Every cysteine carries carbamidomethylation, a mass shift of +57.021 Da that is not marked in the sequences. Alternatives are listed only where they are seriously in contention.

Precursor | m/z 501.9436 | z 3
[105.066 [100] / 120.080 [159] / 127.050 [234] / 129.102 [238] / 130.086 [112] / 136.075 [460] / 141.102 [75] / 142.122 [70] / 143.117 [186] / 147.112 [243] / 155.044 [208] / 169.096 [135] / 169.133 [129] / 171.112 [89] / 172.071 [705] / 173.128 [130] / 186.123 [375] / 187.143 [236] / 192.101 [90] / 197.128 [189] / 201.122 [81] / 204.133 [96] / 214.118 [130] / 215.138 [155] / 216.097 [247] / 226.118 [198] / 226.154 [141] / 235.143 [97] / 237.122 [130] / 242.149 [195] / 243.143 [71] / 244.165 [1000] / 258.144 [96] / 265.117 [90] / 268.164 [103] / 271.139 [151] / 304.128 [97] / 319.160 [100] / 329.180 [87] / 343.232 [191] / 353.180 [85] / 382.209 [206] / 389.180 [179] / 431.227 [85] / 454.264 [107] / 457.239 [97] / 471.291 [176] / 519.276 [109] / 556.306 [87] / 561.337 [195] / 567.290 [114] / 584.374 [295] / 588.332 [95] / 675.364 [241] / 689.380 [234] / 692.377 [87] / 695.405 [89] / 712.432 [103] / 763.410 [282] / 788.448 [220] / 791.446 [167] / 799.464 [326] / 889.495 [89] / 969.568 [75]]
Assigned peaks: 147.112: y1 +K | 244.165: y2 +P | 343.232: y3 +V | 471.291: y4 +Q | 584.374: y5 +I | 712.432: y6 +Q | 799.464: y7 +S | 969.568: y9 +GI | 172.071: b2 +GN | 271.139: b3 +V | 129.102: y1-H2O | 130.086: y1-NH3 | 226.154: y2-H2O | 454.264: y4-NH3 | 695.405: y6-NH3 | 155.044: b2-NH3 | 243.143: a3 | 258.144: GIS internal | 329.180: ISQ internal | 457.239: SQIQ internal | 136.075: Imm-Y
Possible sequences:
#1 GNVYTGISQIQVPK | 99%
PTMs: none | Formula: C67H110N18O21 | Precursor mass error: -0.2 ppm | Explained intensity: 44% | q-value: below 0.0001 | Residues whose order the peaks leave open: G1-N2, Y4-T5, G6-I7

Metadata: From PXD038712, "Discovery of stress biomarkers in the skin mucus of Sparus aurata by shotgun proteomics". This sample is of Sparus aurata origin. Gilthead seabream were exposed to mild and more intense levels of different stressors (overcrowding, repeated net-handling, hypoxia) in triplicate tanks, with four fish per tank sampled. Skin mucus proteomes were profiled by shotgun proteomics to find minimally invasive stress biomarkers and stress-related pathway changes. Recorded for this sample: material: skin mucus; treatment: hypoxia. Enzymatic digestion was performed using trypsin. Source instrument: Q Exactive.